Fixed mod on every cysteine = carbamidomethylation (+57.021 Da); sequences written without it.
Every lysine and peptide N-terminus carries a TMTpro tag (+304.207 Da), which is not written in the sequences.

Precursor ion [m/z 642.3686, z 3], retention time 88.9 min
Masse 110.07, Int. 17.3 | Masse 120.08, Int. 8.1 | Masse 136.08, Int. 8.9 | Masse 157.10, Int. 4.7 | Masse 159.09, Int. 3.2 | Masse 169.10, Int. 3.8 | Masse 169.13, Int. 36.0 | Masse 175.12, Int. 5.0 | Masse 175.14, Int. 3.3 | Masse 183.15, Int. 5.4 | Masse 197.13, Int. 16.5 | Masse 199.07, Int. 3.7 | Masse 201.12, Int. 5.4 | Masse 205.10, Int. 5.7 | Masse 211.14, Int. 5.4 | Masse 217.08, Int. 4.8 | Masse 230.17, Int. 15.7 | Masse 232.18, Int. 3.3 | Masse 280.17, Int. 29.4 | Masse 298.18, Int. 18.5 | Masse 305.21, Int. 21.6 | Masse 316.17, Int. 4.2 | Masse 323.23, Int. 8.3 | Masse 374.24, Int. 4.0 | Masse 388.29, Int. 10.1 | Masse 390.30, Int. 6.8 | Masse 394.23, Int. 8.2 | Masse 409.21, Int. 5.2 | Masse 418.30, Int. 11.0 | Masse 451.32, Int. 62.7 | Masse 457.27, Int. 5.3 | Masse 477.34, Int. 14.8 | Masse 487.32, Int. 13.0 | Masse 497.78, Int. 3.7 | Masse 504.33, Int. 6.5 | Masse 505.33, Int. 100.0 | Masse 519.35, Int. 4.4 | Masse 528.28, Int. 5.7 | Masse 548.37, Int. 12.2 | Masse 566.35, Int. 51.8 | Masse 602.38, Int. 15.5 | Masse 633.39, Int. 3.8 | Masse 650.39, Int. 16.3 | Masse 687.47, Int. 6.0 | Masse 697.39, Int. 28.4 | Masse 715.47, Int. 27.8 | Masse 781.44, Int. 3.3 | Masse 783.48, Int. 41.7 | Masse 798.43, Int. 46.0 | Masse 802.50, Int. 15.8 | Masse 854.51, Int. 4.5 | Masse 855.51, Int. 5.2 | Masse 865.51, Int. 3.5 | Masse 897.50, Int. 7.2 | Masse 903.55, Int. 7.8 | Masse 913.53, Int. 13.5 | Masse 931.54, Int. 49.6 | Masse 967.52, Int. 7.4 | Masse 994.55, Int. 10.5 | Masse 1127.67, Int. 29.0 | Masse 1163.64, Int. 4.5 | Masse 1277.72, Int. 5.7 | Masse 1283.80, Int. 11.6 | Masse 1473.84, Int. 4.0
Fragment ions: {"int PV-CO": 169.13, "int IP-CO": 183.15, "int PV": 197.13, "int SE-H2O": 199.07, "int LS": 201.12, "int IP": 211.14, "int SE": 217.08, "int PLS-H2O": 280.17, "int PLS": 298.18, "whole tag": 305.21, "y1": 451.32, "a2": 477.34, "b2-H2O": 487.32, "y6++": 497.78, "b2": 505.33, "y2": 566.35, "b3": 602.38, "a4": 687.47, "y3": 697.39, "b4": 715.47, "y4": 798.43, "b5": 802.50, "y5": 897.50, "a6": 903.55, "b6-H2O": 913.53, "b6": 931.54, "y6": 994.55, "b8": 1127.67}
Interpretation: SIPLSEPVTMDK
Confidence: 99%
Modifications: only the fixed ones | Elemental formula: C73[13C]14H147N15[15N]4O26S | Monoisotopic mass: 1924.0836 Da | Explained intensity: 70% | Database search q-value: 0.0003 | From protein: RNA helicase aquarius (Aqr, Q8CFQ3) | Stretches of unproven order: S1-I2

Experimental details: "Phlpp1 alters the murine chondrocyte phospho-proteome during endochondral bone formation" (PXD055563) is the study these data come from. The biological source of the sample is Mus musculus. Sample conditions: material: chondrocytes; extract: total protein (unenriched); fraction: 06. Proteins were proteolysed with trypsin. Mass spectrometer used: Orbitrap Fusion Lumos.